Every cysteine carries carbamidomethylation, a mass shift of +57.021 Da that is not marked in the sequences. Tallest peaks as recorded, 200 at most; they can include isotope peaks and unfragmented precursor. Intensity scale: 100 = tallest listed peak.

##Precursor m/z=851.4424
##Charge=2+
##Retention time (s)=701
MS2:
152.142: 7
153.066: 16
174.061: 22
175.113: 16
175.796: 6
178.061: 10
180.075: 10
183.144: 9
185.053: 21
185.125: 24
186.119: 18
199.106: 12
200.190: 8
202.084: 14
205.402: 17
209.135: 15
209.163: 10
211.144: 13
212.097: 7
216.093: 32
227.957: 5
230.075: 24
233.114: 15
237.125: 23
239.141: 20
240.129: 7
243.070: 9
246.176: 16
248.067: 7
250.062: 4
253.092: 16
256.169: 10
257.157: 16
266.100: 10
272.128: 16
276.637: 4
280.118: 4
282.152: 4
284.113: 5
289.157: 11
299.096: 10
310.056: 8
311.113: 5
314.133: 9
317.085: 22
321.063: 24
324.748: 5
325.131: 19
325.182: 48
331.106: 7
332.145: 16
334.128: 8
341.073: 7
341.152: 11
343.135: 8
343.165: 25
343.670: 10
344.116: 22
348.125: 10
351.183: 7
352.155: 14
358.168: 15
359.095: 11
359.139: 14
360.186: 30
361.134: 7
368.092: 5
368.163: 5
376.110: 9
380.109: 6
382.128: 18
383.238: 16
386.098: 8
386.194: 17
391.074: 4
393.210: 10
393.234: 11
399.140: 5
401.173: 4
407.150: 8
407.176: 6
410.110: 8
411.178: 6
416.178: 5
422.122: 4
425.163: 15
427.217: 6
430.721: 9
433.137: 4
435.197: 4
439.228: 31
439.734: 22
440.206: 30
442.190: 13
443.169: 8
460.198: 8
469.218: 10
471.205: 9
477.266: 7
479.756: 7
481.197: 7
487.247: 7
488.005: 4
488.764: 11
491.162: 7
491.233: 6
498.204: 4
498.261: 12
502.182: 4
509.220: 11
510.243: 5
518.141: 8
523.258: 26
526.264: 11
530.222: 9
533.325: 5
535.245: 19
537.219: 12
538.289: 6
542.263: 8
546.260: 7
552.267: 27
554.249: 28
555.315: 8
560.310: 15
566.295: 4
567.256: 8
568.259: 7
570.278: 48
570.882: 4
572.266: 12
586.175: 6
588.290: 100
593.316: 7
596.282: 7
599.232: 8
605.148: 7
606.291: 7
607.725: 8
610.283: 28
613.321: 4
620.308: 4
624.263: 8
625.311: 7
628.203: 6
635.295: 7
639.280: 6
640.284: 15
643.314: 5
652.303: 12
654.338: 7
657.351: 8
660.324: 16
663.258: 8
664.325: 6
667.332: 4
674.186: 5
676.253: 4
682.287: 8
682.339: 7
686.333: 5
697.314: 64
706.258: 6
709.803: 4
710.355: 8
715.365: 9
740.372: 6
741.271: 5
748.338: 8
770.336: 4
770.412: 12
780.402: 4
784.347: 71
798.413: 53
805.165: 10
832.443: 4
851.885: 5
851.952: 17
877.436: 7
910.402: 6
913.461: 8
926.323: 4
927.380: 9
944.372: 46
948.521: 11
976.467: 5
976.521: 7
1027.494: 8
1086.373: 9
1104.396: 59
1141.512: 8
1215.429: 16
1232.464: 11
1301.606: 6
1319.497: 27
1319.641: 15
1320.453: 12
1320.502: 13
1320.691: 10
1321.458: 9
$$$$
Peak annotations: 439.228 [b8++] | 610.283 [y5-NH3] | 439.734 [b8++ isotope] | 239.141 [b2-NH3] | 246.176 [y2] | 383.238 [y3] | 660.324 [b12++] | 1319.641 [b12] | 498.261 [y4] | 948.521 [a9] | 393.234 [b3] | 488.764 [b9++] | 256.169 [b2] | 715.365 [y13-NH3++] | 430.721 [b8-NH3++] | 877.436 [b8] | 976.521 [b9] | 479.756 [b9-H2O++] | 1301.606 [b12-H2O] | 538.289 [b10++]
Ranking: {"VRHPATNTVVEDHVK": 0.90}
Mods: none
Monoisotopic mass: 1700.8958 Da
Intensity explained: 11%
Cleavages seen: 8 of 14
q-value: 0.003
Precursor neutral mass: 1700.870 Da
Stretches of unproven order: V1-R2, P4-T8, V14-K15

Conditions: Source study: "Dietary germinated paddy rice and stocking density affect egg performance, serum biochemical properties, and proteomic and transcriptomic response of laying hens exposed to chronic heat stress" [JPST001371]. Source organism: Gallus gallus. Conditions of this sample: strain: Hy-line Brown; material: serum; heat stress: chronic cyclic 27-35 °C; method: nanoLC-MS/MS Q-TOF positive mode. Protein cleavage by trypsin.